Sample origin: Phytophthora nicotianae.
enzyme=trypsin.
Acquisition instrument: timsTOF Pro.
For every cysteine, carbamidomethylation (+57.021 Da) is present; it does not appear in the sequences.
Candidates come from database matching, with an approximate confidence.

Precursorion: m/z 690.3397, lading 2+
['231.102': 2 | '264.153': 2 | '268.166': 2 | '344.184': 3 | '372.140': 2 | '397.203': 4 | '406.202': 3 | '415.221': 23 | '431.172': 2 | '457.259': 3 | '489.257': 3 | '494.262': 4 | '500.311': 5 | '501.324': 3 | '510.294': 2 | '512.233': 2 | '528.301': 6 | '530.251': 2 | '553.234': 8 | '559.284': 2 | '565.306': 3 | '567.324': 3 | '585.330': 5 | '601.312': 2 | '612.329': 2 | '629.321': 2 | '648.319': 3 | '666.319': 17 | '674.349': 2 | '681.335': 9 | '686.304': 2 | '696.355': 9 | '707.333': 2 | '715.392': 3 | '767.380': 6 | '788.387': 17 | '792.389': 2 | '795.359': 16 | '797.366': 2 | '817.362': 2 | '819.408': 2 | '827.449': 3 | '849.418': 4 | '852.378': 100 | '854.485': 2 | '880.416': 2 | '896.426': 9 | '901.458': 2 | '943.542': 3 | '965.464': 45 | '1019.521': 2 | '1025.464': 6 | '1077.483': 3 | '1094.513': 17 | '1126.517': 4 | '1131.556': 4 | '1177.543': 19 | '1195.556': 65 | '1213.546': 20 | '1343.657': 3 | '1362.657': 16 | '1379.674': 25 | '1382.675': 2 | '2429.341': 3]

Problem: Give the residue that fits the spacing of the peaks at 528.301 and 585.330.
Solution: The spacing comes out at 57.029. That corresponds to glycine (G), residue mass 57.021.

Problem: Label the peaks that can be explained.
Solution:
ion	m/z
y5	553.234
y6	666.319
y7	795.359
y8	852.378
y9	965.464
y10	1094.513
y11	1195.556
b4	415.221
b5	528.301
b6	585.330
b8	827.449
y8-CH4SO	788.387
y10-NH3	1077.483
y11-CH4SO	1131.556
y11-H2O	1177.543
b3-H2O	268.166
b4-H2O	397.203
b5-H2O	510.294
b6-H2O	567.324
b7-H2O	696.355
a5	500.311
prec-H2O++	681.335
prec	1379.674
internal-ITE	344.184

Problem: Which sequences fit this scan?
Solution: AITELGELM[Oxidation]DSGK [0.99]

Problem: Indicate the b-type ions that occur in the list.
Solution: b4, b5, b6 and b8.

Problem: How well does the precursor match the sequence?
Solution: Theoretical m/z = 690.3398, thus error = -0.1 ppm.

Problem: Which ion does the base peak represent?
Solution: Identity of m/z 852.378: y8 - the last 8 residues (GELMDSGK), charge 1+.

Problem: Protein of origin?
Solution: Serine carboxypeptidase S28 (L915_19206, W2FTB1), residues 251 to 263 (shared; other genes: 1).